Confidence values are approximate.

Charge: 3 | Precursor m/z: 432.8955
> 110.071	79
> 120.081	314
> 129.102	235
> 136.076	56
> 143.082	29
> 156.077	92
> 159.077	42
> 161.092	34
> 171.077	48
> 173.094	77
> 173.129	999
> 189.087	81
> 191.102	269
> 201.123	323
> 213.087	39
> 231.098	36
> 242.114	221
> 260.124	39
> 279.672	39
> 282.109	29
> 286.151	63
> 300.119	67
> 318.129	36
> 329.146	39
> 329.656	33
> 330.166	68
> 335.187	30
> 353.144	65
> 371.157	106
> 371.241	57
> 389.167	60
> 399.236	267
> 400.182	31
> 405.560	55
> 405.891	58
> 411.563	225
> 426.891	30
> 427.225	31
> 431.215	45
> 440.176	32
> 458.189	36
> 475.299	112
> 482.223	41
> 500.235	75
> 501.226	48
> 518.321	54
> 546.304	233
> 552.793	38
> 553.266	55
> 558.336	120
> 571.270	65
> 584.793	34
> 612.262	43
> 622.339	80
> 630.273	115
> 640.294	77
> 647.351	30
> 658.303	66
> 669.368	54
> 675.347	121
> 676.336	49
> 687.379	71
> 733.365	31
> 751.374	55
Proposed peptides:
1. RELFEM[Oxidation]ARTK 99%
Modifications: oxidation on M6
Chemical formula: C55H93N17O17S
Precursor error: -0.7 ppm
Backbone bonds with an ion: 5 of 9
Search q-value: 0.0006
Source protein: 26S proteasome regulatory subunit 7 (PSMC2, P35998)
Residues: 258-267
Measured neutral mass: 1295.665 Da
Order taken from the database: R1-E2, A7-K10
Marked peaks:
imm. F: 120.081
y1-H2O: 129.102
b2: 286.151
a3: 371.241
b3: 399.236
parent-CH4SO³⁺: 411.563
parent-H2O³⁺: 426.891
parent-H2O³⁺ isotope: 427.225
y4: 475.299
b4: 546.304
y5-CH4SO: 558.336
y5: 622.339
a5: 647.351
b5: 675.347
y6-CH4SO: 687.379
y6-H2O: 733.365
y6: 751.374

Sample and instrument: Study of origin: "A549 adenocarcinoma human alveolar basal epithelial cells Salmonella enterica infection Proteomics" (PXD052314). The study covers Escherichia coli and Homo sapiens. Conditions of this sample: strain: A549; material: cells. Digestion protocol: none (no protease). The instrument was Orbitrap Exploris 480, and the fragmentation method was HCD.